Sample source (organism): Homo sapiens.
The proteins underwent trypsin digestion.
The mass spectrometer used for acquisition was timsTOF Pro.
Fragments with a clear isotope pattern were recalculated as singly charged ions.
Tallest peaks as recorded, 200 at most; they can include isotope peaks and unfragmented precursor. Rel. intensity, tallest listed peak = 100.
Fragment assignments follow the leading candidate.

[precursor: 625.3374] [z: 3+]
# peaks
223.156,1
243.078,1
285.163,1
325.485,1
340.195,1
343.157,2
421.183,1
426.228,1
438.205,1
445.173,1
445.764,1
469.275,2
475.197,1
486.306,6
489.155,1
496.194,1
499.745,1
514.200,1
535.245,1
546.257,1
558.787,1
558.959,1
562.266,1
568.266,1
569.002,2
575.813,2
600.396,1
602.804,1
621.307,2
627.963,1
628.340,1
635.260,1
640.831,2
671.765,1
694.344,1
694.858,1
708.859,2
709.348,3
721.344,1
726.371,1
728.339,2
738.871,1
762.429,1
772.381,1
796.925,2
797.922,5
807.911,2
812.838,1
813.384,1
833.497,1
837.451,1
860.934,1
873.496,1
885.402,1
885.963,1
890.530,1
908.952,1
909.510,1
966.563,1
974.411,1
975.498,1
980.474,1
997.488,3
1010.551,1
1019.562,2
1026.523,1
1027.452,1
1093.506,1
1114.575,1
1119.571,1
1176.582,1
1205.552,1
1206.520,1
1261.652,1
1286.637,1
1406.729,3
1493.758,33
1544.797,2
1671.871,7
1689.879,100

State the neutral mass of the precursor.
1872.990 Da. Working: subtract the proton mass 1.00728 from the m/z, then multiply by 3.

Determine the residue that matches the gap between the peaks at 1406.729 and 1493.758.
Gap: 87.029 | Match: serine (S) | Residue mass: 87.032

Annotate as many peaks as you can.
internal EGPH 421.183, y8^2 445.764, y4-NH3 469.275, internal SQQM 475.197, y4 486.306, y10^2 575.813, b13^2 694.858, y13-NH3^2 738.871, y14^2 796.925, y7 833.497, y8-NH3 873.496, y8 890.530, y9 1019.562, y11-NH3 1261.652, y12 1406.729, y13 1493.758, y15-H2O 1671.871, y15 1689.879

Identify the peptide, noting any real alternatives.
AIPVSQQMEGPHLPNKK, 99%